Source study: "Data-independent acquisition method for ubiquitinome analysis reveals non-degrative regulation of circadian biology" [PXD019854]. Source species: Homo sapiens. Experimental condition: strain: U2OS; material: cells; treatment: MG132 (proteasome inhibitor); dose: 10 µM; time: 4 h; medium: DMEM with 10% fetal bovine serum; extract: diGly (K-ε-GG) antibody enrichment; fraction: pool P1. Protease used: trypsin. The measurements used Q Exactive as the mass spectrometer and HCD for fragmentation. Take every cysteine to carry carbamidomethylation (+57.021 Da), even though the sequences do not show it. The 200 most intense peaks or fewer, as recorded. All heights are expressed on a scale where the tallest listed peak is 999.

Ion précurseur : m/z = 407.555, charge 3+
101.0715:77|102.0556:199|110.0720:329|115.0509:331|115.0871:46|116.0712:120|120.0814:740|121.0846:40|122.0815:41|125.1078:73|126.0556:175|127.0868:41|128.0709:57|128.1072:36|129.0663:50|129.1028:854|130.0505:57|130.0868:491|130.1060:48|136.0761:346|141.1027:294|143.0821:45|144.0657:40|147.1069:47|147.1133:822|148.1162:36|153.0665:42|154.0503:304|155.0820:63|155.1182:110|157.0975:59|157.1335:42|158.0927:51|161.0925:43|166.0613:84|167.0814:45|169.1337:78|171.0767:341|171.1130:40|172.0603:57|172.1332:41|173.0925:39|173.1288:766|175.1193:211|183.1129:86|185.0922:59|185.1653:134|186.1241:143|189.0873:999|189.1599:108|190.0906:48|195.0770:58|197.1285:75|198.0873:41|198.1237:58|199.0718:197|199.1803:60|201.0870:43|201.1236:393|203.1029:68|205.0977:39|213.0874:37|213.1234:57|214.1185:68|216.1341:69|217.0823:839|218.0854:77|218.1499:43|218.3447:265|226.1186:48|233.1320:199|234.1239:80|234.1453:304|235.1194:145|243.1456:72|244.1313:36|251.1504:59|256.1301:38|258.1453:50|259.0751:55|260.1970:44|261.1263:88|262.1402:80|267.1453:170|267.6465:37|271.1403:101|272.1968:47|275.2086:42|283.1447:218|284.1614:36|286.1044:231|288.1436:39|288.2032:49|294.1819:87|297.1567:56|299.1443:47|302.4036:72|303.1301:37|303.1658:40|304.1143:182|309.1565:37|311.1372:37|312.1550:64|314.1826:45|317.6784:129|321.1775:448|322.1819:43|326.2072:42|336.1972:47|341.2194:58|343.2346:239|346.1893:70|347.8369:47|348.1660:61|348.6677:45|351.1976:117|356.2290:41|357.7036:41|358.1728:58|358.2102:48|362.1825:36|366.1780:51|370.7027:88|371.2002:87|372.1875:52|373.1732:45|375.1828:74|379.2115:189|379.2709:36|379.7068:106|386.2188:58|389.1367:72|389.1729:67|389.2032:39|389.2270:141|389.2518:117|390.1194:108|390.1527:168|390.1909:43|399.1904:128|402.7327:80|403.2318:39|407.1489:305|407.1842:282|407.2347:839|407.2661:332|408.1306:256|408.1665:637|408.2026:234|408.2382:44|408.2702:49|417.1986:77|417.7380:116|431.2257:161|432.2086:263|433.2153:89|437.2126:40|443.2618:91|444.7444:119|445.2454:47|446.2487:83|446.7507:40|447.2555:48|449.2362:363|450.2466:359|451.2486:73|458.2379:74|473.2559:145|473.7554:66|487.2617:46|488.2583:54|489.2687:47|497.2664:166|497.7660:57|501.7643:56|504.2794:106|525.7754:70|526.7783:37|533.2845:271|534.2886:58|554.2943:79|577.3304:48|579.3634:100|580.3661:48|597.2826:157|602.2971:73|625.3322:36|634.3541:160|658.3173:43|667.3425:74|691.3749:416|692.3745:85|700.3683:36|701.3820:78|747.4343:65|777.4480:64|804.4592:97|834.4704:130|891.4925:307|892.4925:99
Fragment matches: 147.1133 y1 +K, 234.1453 y2 +S, 321.1775 y3 +S, 161.0925 y3(2+), 449.2362 y4 +Q, 691.3749 y5 +K[GG], 346.1893 y5(2+), 804.4592 y6 +L, 402.7327 y6(2+), 891.4925 y7 +S, 446.2487 y7(2+), 201.1236 b2 +LS, 417.1986 b4 +ES, 129.1028 y1-H2O, 130.0868 y1-NH3, 216.1341 y2-H2O, 303.1658 y3-H2O, 431.2257 y4-H2O, 432.2086 y4-NH3, 501.7643 y8-H2O(2+), 183.1129 b2-H2O, 312.1550 b3-H2O, 399.1904 b4-H2O, 173.1288 a2, 389.2032 a4, 286.1044 internal-SES-H2O, 303.1301 internal-QSS, 304.1143 internal-SES, 443.2618 internal-SLK[GG], 458.2379 internal-K[GG]QS, 101.0715 Imm-Q, 102.0556 Imm-E, 130.1060 y1-H2O 13C, 148.1162 y1 13C, 322.1819 y3 13C, 403.2318 y6(2+) 13C, 433.2153 y4-NH3 13C, 446.7507 y7(2+) 13C, 692.3745 y5 13C, 892.4925 y7 13C
Proposed peptide: LSESLK[GG]QSSK
Estimated probability: 99%
Modified residues: a diglycine remnant of ubiquitin on K6
Chemical formula: C50H89N15O20
Explained intensity: 30%
Backbone bonds with an ion: 8 of 9
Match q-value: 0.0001
Protein: Ewing's tumor-associated antigen 1 (ETAA1, Q9NY74)
Species: Homo sapiens
Order not shown by the fragments: L1-S2